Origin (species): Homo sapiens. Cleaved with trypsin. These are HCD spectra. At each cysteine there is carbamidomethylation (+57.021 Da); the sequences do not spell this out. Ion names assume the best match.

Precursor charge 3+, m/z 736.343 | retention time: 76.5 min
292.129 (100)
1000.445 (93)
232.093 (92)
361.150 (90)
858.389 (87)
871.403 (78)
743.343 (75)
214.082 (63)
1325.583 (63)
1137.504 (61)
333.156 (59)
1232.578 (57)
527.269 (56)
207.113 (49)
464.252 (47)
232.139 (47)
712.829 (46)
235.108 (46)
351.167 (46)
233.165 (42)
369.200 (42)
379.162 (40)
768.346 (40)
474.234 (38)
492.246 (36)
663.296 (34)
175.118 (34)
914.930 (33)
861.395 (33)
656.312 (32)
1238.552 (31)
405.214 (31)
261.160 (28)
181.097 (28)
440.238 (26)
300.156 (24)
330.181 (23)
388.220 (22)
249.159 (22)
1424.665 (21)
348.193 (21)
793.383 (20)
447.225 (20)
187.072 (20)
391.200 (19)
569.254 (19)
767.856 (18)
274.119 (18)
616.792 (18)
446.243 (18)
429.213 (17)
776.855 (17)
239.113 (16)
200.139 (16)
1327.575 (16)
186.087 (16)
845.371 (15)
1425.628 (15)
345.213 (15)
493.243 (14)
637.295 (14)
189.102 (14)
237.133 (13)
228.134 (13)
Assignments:
175.118	y1
232.139	y2
369.200	y3
440.238	y4
527.269	y5
656.312	y6
743.343	y7
871.403	y8
1000.445	y9
1137.504	y10
569.254	y10 2+
1238.552	y11
1325.583	y12
663.296	y12 2+
712.829	y13 2+
776.855	y14 2+
858.389	y15 2+
914.930	y16 2+
232.093	b3
379.162	b4
492.246	b5
768.346	y14-NH3 2+
214.082	b3-H2O
361.150	b4-H2O
474.234	b5-H2O
637.295	b6-H2O
351.167	a4
464.252	a5
200.139	internal QV-CO
207.113	internal SF-CO
228.134	internal QV
233.165	internal FL-CO
235.108	internal SF
239.113	internal TH
261.160	internal FL
292.129	internal YQ
330.181	internal SFL-H2O
348.193	internal SFL
391.200	internal YQV
405.214	internal LYQ
Peptide: SGSFLYQVSTHEQSESAHGR
How sure: 50%
Alternatives: SGSFIYQVSTHEQSESAHGR 50%